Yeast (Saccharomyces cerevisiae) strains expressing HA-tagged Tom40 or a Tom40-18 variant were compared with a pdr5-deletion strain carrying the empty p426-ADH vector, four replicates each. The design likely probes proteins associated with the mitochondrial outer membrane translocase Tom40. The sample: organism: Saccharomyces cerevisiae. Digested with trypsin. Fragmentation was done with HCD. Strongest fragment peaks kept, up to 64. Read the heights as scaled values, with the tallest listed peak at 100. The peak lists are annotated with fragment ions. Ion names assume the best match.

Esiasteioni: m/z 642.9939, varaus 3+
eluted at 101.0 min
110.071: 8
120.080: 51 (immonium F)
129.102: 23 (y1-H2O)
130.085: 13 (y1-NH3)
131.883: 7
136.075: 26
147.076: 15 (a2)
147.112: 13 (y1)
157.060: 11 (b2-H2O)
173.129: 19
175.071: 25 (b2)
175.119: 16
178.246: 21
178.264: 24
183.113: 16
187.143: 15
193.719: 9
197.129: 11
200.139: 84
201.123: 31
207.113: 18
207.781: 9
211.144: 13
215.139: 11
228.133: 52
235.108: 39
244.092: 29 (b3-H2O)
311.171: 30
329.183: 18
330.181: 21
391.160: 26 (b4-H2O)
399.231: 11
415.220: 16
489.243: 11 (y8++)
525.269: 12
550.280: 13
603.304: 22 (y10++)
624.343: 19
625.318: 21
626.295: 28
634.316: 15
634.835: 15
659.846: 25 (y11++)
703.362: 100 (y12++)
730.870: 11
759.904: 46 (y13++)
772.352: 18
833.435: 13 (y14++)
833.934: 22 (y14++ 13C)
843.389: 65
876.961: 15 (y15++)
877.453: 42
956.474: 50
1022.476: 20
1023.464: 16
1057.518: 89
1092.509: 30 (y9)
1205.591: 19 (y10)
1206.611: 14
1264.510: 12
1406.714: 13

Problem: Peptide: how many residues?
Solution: Its length is 17 residues.

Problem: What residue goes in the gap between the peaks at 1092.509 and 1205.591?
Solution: The spacing comes out at 113.082. That corresponds to leucine or isoleucine (L/I), residue mass 113.084.

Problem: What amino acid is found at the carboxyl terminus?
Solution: Lysine, written K.

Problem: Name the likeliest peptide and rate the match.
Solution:
#1 SSSFISILDDETRDTLK (high)

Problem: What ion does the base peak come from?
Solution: Assignment for m/z 703.362: y12++, i.e. the last 12 residues (SILDDETRDTLK), charge 2+.

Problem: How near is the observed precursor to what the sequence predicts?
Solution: The m/z should be 642.9933 in theory, so the error is +0.9 ppm.

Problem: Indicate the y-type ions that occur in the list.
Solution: y1, y8, y9, y10, y11, y12, y13, y14 and y15.